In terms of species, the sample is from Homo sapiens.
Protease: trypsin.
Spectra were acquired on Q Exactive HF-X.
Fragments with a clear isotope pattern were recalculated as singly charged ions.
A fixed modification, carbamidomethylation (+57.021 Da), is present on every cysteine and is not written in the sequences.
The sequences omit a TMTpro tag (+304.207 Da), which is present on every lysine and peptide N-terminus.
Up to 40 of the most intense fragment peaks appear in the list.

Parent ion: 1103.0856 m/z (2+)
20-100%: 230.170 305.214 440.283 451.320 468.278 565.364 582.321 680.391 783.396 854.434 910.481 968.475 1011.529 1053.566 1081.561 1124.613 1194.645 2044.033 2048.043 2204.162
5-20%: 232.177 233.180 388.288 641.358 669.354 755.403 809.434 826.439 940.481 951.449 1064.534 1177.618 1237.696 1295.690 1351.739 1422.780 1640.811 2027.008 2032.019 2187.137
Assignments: 451.320: y1, 565.364: y2, 680.391: y3, 809.434: y4, 910.481: y5, 1011.529: y6, 1124.613: y7, 1237.696: y8, 1351.739: y9, 1422.780: y10, 468.278: b1, 582.321: b2, 669.354: b3, 783.396: b4, 854.434: b5, 968.475: b6, 1081.561: b7, 1194.645: b8, 1295.690: b9, 1640.811: b12, 951.449: b6-NH3, 1064.534: b7-NH3, 1177.618: b8-NH3, 440.283: a1, 641.358: a3, 755.403: a4, 826.439: a5, 940.481: a6, 1053.566: a7, 305.214: whole tag
Match: YNSNANIITTEDNK
Assignment confidence: very strong
Runners-up: -
Modifications: only the fixed ones; Precursor error: -0.2 ppm; Intensity explained: 81%; Cleavages seen: 13 of 13; Species: Homo sapiens